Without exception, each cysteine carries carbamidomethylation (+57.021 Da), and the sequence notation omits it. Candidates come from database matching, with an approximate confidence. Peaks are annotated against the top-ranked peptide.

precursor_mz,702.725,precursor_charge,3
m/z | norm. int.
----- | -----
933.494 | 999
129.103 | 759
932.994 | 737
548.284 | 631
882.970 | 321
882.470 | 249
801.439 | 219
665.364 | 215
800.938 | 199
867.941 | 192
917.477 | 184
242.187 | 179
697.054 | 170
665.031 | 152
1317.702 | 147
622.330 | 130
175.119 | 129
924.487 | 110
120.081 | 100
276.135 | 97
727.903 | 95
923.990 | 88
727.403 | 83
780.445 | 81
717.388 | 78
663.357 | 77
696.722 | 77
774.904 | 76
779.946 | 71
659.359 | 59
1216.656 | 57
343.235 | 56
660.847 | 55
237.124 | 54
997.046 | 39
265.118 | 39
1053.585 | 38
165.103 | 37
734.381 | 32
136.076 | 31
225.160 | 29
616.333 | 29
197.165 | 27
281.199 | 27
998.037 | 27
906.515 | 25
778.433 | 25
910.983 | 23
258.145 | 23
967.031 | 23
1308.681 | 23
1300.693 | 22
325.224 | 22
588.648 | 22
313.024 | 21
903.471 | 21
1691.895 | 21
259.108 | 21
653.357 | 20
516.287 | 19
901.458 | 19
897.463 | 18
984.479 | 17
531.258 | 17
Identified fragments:
y1+ +R: 175.119
y4+ +PFE: 548.284
y8++: 516.287
y10++ +FF: 663.357
y11++ +K: 727.403
y12++ +F: 800.938
y13++ +Y: 882.470
y13+++: 588.648
y14++ +T: 932.994
y14+++: 622.330
y15++ +K: 997.046
y15+++: 665.031
b2+ +LK: 242.187
b3+ +T: 343.235
b12++: 779.946
y4-NH3+: 531.258
y7-NH3+: 901.458
y10-NH3+: 1308.681
y14-H2O++: 923.990
y14-NH3++: 924.487
b2-NH3+: 225.160
b3-H2O+: 325.224
parent-H2O+++: 696.722
parent-NH3+++: 697.054
parent++: 1053.585
internal TY-CO: 237.124
internal TY: 265.118
Imm-F: 120.081
Imm-Y: 136.076
y15+++ isotope: 665.364
y11++ isotope: 727.903
b12++ isotope: 780.445
y12++ isotope: 801.439
y13++ isotope: 882.970
y14++ isotope: 933.494
Proposed sequence: LKTYFKFFIVRDPFER
Confidence: 0.99
Alternative assignments: -
Elemental formula: C104H152N24O23
Calculated mass: 2105.1462 Da
Protein match: Carbohydrate sulfotransferase 10 (CHST10, O43529)
Taxon: Homo sapiens
Neutral mass: 2105.153 Da
Order taken from the database: I9-D12, P13-E15

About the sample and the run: The sample was taken from Homo sapiens. Digestion of the proteins employed trypsin. Which fragmentation method? HCD.